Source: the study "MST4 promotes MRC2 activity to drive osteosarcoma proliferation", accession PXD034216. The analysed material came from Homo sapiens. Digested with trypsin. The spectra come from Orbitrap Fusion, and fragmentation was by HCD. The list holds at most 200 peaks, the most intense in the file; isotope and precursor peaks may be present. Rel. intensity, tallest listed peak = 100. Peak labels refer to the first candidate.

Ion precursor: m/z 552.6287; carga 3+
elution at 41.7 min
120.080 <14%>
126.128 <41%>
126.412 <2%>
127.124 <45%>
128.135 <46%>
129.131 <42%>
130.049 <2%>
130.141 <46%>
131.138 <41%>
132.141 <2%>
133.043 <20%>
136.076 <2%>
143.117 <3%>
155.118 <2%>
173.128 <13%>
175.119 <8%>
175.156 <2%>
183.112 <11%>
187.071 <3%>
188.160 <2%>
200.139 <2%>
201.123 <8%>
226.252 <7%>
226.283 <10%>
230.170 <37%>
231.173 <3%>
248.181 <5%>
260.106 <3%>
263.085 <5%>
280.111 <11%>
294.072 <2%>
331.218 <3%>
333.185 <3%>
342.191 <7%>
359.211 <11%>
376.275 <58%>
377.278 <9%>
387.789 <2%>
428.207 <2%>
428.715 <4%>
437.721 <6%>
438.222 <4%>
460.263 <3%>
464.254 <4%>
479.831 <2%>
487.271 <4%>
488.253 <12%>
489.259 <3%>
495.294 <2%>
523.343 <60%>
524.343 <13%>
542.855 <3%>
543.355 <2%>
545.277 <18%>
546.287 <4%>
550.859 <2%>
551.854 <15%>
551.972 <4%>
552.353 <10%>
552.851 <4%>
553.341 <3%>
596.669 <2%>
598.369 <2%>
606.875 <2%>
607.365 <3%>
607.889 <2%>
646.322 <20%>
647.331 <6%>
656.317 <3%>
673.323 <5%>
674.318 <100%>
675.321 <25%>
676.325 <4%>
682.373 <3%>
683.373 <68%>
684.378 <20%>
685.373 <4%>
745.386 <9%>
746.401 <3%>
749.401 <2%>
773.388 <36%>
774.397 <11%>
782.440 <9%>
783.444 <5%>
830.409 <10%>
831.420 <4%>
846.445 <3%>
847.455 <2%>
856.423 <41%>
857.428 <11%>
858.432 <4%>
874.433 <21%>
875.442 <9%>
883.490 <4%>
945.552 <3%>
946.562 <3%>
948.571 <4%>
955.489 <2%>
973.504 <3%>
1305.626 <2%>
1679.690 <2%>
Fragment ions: y1 +K(tmt) 376.275; y2 +F 523.343; y3 +C(cam) 683.373; y3++ 342.191; y4 +V 782.440; y5 +T 883.490; b1 +(tmt)-E 359.211; b2 +E 488.253; b3 +G 545.277; b4 +E 674.318; b5 +V 773.388; b6 +T 874.433; b7 +V 973.504; b6-H2O 856.423; b7-H2O 955.489; a1 331.218; a2 460.263; a4 646.322; a6 846.445; int(VT-CO) 173.128; int(VT-H2O) 183.112; int(EG) 187.071; int(VT) 201.123; int(VC(cam)) 260.106; imm. F 120.080; imm. C(cam) 133.043; cleaved tag 230.170; reporter ion 126.128; reporter ion 127.124; reporter ion 128.135; reporter ion 129.131; reporter ion 130.141; reporter ion 131.138; reporter ion iso1 132.141; cleaved tag iso1 231.173; y1 iso1 377.278; b2 iso1 489.259; y2 iso1 524.343; b4 iso1 675.321; b4 iso2 676.325; y3 iso1 684.378; b5 iso1 774.397; y4 iso1 783.444; a6 iso1 847.455; b6-H2O iso1 857.428; b6-H2O iso2 858.432; b6 iso1 875.442
Candidate peptides:
1. (tmt)-EEGEVTVC(cam)FK(tmt): 99%
Modified residues: a TMT 6/10/11-plex tag on the N-terminus, carbamidomethylation on C8 and a TMT 6/10/11-plex tag on K10 | Chemical formula: C67[13C]8H120N14[15N]2O23S | Theoretical neutral mass: 1654.8642 Da | Precursor error: +0.0 ppm | Backbone bonds with an ion: 9 of 9 | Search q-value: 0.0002 | Protein: Dynactin subunit 4 (DCTN4, Q9UJW0) | Species: Homo sapiens | Observed mass: 1654.864 Da